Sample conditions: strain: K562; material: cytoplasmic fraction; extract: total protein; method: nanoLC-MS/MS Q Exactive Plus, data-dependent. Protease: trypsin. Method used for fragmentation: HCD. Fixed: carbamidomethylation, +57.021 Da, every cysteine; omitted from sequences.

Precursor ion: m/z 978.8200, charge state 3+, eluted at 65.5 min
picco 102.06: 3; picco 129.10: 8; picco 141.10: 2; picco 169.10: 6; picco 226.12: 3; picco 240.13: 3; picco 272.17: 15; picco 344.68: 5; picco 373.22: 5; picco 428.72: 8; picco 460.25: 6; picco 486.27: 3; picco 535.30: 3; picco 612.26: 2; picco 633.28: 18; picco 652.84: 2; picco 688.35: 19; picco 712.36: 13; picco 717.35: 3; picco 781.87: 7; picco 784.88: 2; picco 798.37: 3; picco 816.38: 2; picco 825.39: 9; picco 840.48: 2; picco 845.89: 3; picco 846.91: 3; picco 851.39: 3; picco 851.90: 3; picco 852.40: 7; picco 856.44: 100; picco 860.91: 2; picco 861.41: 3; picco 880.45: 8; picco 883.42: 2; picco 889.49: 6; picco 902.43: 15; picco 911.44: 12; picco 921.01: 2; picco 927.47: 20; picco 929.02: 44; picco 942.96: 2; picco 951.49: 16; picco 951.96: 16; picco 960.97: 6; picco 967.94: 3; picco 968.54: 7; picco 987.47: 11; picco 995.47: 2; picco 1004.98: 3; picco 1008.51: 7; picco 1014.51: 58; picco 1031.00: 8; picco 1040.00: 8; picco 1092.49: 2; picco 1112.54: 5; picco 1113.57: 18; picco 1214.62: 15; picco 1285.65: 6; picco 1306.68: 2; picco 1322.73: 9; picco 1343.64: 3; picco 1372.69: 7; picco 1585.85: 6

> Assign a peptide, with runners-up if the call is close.
ISREPEPAAGPQAEESATVSAPAPMSPTR
ID confidence: 90%

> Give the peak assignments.
373.22: y3; 460.25: y4; 688.35: y6; 344.68: y6²⁺; 856.44: y8; 428.72: y8²⁺; 927.47: y9; 1014.51: y10; 1113.57: y11; 1214.62: y12; 1285.65: y13; 1372.69: y14; 486.27: b4; 712.36: b6; 880.45: b8; 951.49: b9; 1008.51: b10; 652.84: b13²⁺; 717.35: b14²⁺; 781.87: b15²⁺; 825.39: b16²⁺; 860.91: b17²⁺; 911.44: b18²⁺; 960.97: b19²⁺; 1040.00: b21²⁺; 816.38: b16-H2O²⁺; 851.90: b17-H2O²⁺; 852.40: b17-NH3²⁺; 902.43: b18-H2O²⁺; 951.96: b19-H2O²⁺; 995.47: b20-H2O²⁺; 1031.00: b21-H2O²⁺; 141.10: internal PA-CO; 169.10: internal PA; 226.12: internal PQ; 240.13: internal PAA; 102.06: immonium E; 861.41: b17²⁺+i

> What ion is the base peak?
m/z: 856.44 | Ion: y8 | Description: the last 8 residues (PAPMSPTR), charge 1+